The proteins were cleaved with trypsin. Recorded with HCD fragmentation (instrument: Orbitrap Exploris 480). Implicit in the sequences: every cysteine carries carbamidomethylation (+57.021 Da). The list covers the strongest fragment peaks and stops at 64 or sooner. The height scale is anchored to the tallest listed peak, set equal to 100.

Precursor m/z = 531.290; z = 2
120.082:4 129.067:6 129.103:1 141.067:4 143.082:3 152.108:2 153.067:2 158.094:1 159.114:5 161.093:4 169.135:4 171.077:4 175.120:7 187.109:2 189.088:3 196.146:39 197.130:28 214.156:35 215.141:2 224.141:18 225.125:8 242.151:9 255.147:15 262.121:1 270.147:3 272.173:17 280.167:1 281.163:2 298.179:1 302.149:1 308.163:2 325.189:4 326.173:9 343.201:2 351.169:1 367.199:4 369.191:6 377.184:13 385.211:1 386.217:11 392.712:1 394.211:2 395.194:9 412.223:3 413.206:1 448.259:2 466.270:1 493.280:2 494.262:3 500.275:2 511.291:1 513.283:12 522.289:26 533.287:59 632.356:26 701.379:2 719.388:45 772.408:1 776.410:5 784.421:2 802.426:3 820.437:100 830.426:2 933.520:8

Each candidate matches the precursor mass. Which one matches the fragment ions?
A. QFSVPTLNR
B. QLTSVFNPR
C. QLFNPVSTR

QLTSVFNPR (B). Matched ions (b and y): 2 for A, 10 for B and 5 for C.

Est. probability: 99%
Assignments: 175.12 is y1 +R, 272.17 is y2 +P, 386.22 is y3 +N, 533.29 is y4 +F, 632.36 is y5 +V, 719.39 is y6 +S, 820.44 is y7 +T, 933.52 is y8 +L, 242.15 is b2 +QL, 343.20 is b3 +T, 158.09 is y1-17, 255.15 is y2-17, 369.19 is y3-17, 701.38 is y6-18, 802.43 is y7-18, 224.14 is b2-18, 225.13 is b2-17, 325.19 is b3-18, 326.17 is b3-17, 412.22 is b4-18, 413.21 is b4-17, 511.29 is b5-18, 772.41 is b7-18, 214.16 is a2, 522.29 is precursor-18^2+, 159.11 is internal-SV-28, 161.09 is internal-TS-28, 171.08 is internal-TS-18, 187.11 is internal-SV, 189.09 is internal-TS, 197.13 is internal-LT-18, 215.14 is internal-LT, 262.12 is internal-FN, 120.08 is immonium F